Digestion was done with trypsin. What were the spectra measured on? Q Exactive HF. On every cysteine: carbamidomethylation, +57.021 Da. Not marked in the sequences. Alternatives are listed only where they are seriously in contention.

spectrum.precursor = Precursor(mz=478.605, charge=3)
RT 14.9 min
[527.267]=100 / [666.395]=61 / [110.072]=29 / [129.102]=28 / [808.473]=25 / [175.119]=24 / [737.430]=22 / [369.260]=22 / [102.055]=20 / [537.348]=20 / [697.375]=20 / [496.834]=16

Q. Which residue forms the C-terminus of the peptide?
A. Arginine (R)

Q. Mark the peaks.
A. 175.119 -> y1, 527.267 -> y5, 697.375 -> y7, 369.260 -> b3, 537.348 -> b5, 666.395 -> b6, 737.430 -> b7, 808.473 -> b8, 102.055 -> immonium E, 110.072 -> immonium H

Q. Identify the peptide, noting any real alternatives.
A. RLVPAEAAVSAHGR
Confidence in the match: almost certain

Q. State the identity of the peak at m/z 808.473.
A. At m/z 808.473 the ion is b8, which denotes the first 8 residues (RLVPAEAA), charge 1+.

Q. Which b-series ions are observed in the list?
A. b3, b5, b6, b7 and b8.

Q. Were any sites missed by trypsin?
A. No cut occurred after R1, so the count is 1.